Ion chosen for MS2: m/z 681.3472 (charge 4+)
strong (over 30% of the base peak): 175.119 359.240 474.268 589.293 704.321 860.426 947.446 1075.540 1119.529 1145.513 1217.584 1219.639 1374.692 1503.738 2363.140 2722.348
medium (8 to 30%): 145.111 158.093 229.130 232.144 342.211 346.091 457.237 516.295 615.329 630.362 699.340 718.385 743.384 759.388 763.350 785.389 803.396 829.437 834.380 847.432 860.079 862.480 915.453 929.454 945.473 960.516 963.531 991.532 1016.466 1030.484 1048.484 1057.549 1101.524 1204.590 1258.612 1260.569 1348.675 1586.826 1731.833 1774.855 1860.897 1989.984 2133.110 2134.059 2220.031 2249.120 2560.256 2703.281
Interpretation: [+144.1021]-SQTEK[+144.1021]ELDEVRATSGVDDDLAR
Posterior probability: 0.99
Modified residues: an iTRAQ 4-plex tag on the N-terminus and an iTRAQ 4-plex tag on K5
Theoretical neutral mass: 2721.3661 Da
Error: -2.3 ppm
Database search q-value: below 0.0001
Protein match: PspA/IM30 family protein (DN052_15695, A0A2W1KBP1)
Precursor neutral mass: 2721.360 Da
Ions assigned: 145.111 (cleaved tag), 158.093 (y1-NH3), 175.119 (y1), 229.130 (y2-NH3), 232.144 (b1), 342.211 (y3-NH3), 346.091 (int DDD), 359.240 (y3), 457.237 (y4-NH3), 474.268 (y4), 589.293 (y5), 630.362 (int K[+144.1021]ELD), 704.321 (y6), 785.389 (y7-H2O), 803.396 (y7), 829.437 (b12-NH3^2), 860.426 (y8), 862.480 (b5), 947.446 (y9), 960.516 (b15^2), 963.531 (a6), 991.532 (b6), 1030.484 (y10-H2O), 1048.484 (y10), 1101.524 (y11-H2O), 1119.529 (y11), 1219.639 (b8), 1258.612 (y12-NH3), 1348.675 (b9), 1374.692 (y13), 1503.738 (y14), 1586.826 (b11-NH3), 1731.833 (y16), 1860.897 (y17), 2133.110 (y18), 2134.059 (b17), 2249.120 (b18), 2363.140 (y20)

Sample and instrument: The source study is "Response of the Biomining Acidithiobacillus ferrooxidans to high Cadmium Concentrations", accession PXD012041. The origin of the sample is Acidithiobacillus ferrooxidans ATCC 53993. Recorded for this sample: strain: ATCC 53993; material: cells; itraq mix: control (114), adapted to 100 mM CdSO4 (115), 60 min shock in 75 mM CdSO4 (116). Protease: trypsin. Instrument for these spectra: TripleTOF 5600.